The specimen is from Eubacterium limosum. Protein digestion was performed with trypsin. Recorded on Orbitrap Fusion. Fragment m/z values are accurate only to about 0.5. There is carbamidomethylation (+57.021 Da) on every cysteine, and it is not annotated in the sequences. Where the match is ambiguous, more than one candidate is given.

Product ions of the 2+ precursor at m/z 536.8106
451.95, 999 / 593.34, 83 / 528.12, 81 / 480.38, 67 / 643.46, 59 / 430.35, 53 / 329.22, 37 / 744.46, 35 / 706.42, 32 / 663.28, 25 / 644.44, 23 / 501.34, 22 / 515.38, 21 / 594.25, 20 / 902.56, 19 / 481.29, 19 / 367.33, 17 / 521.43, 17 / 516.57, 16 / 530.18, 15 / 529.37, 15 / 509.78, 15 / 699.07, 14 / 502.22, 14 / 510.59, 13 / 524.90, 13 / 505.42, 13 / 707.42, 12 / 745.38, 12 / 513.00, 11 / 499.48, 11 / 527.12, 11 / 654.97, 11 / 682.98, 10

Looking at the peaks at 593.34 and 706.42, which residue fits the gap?
The residue mass of leucine or isoleucine (L/I) is 113.08, which matches the gap of 113.08.

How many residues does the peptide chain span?
10 residues.

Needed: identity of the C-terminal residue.
Arginine (R)

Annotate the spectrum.
y3+ at 329.22 | y4+ at 430.35 | y8++ at 451.95 | b5+ at 480.38 | b5+ isotope at 481.29 | precursor-H2O++ at 528.12 | y5+ at 593.34 | y5+ isotope at 594.25 | b6+ at 643.46 | b6+ isotope at 644.44 | y6+ at 706.42 | y6+ isotope at 707.42 | b7+ at 744.46 | b7+ isotope at 745.38

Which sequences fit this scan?
GIPVIYTPGR
Probability: 99%